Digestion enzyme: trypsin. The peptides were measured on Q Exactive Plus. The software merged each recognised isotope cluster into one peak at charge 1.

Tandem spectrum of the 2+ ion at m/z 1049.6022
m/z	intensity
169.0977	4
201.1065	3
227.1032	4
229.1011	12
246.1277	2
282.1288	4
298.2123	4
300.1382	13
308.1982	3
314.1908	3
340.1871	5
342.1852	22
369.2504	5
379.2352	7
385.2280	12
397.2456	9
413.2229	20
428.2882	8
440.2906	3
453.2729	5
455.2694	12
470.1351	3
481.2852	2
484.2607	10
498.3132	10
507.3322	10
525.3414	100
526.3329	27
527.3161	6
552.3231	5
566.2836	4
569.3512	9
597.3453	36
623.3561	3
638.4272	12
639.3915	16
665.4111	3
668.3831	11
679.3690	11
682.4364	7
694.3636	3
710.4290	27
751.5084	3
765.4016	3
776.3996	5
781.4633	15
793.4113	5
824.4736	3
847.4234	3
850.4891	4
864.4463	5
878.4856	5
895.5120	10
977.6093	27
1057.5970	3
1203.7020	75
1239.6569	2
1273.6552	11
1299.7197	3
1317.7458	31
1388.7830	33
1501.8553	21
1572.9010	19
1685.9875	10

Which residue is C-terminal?
K = lysine.

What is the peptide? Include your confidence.
1. APMILALANPEPEILPPLAK	very strong

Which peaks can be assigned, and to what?
428.29 y(4), 525.34 y(5), 638.43 y(6), 751.51 y(7), 977.61 y(9), 1203.70 y(11), 1317.75 y(12), 1388.78 y(13), 1501.86 y(14), 1572.90 y(15), 1685.99 y(16), 169.10 b(2), 300.14 b(3), 413.22 b(4), 597.35 b(6), 710.43 b(7), 781.46 b(8), 895.51 b(9), 282.13 b(3)-18, 878.49 b(9)-17, 385.23 a(4), 569.35 a(6), 682.44 a(7), 201.11 internal PM-28, 227.10 internal PE, 229.10 internal PM, 298.21 internal ILA, 308.20 internal LPP, 340.19 internal PEI, 342.19 internal PMI, 369.25 internal LALA, 379.24 internal PPLA, 453.27 internal PEIL, 455.27 internal PMIL, 566.28 internal PEPEI, 639.39 internal PMILAL, 679.37 internal PEPEIL

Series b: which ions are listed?
b2, b3, b4, b6, b7, b8 and b9.

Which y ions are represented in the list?
y4, y5, y6, y7, y9, y11, y12, y13, y14, y15 and y16.

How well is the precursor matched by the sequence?
The error is -0.4 ppm relative to the theoretical m/z of 1049.6027.

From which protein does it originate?
NADP-dependent malic enzyme (DP202_01550, A0A330GL58), residues 280 to 299 (other genes whose proteins hold it: 8).